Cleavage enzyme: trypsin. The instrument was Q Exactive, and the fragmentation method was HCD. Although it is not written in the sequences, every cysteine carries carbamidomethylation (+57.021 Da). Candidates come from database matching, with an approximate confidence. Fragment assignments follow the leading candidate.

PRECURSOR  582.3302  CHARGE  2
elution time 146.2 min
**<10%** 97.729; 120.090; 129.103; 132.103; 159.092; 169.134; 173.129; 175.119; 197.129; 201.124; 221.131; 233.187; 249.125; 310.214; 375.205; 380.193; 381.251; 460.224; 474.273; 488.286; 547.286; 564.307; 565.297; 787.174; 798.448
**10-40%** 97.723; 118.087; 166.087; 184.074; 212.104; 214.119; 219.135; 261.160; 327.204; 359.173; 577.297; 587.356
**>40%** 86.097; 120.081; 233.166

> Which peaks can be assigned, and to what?
118.087 y1+ +V, 219.135 y2+ +T, 577.297 y5+ +PNF, 261.160 b2+ +FI, 474.273 b4+ +VN, 587.356 b5+ +L, 798.448 b7+ +PN, 201.124 y2-H2O+, 233.166 a2+, 212.104 internal PN, 214.119 internal VN, 221.131 internal FT-CO, 249.125 internal FT, 327.204 internal IVN, 359.173 internal PNF, 86.097 imm(L/I), 120.081 imm(F)

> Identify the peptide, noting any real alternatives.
{"FIVNLPNFTV": 0.99}

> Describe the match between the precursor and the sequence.
Against the calculated m/z of 582.3266, the error is +6.2 ppm.